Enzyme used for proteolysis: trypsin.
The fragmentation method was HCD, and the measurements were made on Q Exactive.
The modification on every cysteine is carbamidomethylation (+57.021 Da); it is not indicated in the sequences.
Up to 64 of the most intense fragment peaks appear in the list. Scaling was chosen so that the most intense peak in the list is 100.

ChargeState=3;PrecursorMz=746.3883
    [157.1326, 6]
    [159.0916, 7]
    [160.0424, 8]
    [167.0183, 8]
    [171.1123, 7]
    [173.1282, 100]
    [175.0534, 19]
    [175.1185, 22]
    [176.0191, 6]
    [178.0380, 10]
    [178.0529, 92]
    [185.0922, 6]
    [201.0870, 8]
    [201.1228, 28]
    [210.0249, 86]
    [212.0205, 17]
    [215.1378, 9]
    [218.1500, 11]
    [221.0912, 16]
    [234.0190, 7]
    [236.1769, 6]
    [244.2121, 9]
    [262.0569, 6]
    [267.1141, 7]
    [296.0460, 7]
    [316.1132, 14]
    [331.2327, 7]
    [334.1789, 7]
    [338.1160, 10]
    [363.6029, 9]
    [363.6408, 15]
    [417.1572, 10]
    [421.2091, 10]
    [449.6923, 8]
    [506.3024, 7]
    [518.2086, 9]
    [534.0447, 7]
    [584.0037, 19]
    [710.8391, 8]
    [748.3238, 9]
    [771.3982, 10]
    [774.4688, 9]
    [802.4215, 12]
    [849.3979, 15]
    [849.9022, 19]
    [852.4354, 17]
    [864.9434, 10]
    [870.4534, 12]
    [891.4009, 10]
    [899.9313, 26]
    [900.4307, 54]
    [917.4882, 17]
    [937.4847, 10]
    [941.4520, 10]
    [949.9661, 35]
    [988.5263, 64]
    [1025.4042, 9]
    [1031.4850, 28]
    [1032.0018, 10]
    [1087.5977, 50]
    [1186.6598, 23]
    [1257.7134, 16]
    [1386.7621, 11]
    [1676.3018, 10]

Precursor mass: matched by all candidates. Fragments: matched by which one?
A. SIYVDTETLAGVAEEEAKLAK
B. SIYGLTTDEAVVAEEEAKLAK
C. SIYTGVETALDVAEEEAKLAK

The answer is B, SIYGLTTDEAVVAEEEAKLAK. Matched ions (b and y): 7 for A, 12 for B and 8 for C.

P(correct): 0.99
Assigned peaks: a2 173.1282, y9 988.5263, y10 1087.5977, b2 201.1228, y11 1186.6598, y16²⁺ 852.4354, y8 917.4882, y12 1257.7134, internal DEA 316.1132, y2 218.1500, y13 1386.7621, b4 421.2091, y18²⁺ 937.4847, internal TDEA 417.1572, y3 331.2327